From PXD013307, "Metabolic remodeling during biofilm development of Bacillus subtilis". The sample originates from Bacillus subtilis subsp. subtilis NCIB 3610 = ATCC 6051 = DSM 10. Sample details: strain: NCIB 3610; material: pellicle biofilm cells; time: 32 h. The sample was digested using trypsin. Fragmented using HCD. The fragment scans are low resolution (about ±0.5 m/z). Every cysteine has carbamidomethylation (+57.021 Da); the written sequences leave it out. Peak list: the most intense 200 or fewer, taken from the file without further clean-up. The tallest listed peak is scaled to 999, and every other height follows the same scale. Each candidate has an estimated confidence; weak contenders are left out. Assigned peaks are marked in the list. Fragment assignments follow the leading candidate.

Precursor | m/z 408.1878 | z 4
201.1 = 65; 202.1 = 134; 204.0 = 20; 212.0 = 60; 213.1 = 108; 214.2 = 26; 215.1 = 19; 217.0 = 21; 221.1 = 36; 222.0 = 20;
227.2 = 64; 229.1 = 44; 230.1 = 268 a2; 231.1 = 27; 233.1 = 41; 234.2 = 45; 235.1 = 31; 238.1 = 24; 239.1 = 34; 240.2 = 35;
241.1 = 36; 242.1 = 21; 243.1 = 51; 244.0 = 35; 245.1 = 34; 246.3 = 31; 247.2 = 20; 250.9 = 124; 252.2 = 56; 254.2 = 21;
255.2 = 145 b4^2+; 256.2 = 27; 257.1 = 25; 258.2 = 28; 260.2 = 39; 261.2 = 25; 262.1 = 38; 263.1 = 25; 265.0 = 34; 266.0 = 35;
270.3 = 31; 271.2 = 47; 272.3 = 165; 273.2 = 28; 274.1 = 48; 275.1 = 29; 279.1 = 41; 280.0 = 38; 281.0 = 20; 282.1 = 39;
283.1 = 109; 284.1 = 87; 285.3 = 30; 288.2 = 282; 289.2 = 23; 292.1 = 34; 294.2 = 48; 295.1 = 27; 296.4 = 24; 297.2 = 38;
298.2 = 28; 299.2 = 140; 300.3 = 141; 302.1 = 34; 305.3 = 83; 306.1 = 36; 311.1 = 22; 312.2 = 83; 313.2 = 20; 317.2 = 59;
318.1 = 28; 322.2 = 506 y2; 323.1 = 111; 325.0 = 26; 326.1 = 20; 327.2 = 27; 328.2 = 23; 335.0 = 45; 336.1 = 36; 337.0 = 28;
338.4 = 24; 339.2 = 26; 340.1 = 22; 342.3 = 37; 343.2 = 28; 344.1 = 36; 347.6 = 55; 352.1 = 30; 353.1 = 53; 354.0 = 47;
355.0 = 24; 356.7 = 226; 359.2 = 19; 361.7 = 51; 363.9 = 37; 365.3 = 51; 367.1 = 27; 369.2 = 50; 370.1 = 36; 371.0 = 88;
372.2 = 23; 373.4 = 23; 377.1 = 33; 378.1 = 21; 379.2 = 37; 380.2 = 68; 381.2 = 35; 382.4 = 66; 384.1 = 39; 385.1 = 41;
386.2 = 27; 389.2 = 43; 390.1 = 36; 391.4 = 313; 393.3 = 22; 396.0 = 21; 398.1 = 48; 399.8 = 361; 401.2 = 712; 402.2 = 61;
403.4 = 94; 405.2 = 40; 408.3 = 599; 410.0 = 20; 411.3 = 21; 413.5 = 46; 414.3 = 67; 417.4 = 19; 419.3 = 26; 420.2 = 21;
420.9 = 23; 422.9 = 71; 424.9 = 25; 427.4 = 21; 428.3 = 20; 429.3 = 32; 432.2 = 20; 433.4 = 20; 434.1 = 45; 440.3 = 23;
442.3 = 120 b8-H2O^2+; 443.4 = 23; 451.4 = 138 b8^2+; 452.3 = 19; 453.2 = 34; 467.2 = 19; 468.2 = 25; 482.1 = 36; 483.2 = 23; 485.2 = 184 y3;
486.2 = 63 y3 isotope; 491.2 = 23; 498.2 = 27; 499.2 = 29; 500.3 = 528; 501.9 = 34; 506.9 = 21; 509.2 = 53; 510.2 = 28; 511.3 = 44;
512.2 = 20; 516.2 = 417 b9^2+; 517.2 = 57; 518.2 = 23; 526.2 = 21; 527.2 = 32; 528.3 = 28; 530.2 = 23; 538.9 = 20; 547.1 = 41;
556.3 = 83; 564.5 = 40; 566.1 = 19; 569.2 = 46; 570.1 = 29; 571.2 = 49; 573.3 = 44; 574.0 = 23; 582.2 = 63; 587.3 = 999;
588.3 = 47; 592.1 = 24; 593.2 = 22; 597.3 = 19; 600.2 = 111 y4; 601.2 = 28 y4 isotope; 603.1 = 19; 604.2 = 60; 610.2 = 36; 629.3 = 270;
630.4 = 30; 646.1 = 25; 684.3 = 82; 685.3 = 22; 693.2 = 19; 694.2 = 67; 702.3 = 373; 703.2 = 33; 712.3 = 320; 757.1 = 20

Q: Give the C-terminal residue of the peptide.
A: Arginine (R).

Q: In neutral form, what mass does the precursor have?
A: Result 1628.722 Da; calc: (m/z − 1.00728) × 4.

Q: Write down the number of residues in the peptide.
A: It has 13 residues.

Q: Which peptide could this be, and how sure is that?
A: KENHTFSGEDYFR
Confidence: 99%